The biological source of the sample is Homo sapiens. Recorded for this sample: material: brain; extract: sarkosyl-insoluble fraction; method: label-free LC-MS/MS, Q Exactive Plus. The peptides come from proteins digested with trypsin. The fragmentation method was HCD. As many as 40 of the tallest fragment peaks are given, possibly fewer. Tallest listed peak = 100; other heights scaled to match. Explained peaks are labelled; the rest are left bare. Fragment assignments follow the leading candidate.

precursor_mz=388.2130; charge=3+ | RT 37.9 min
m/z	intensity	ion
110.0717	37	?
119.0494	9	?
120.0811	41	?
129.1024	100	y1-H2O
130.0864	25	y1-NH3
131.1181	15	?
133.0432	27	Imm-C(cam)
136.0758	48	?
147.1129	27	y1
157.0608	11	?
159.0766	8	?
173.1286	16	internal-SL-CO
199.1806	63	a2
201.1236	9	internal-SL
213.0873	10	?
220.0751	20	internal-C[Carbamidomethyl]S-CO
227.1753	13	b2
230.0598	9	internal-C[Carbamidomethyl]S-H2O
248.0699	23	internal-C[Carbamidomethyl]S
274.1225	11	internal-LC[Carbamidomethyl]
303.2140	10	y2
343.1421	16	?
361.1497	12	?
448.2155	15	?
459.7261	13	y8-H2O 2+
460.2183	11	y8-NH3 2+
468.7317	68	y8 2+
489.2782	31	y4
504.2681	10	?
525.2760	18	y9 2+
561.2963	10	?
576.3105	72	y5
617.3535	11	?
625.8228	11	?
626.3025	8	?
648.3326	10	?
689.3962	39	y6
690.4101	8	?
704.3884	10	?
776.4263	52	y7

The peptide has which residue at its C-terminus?
K, lysine.

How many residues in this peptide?
Peptide length = 10 residues.

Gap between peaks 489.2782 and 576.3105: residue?
The peaks are 87.0323 apart, matching serine (S) with residue mass 87.0320.

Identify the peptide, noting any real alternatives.
LLC[Carbamidomethyl]SLSGERK 0.99

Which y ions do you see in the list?
y1, y2, y4, y5, y6, y7, y8 and y9.

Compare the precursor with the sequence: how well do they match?
Theoretical m/z = 388.2131, thus error = -0.4 ppm.

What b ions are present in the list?
b2.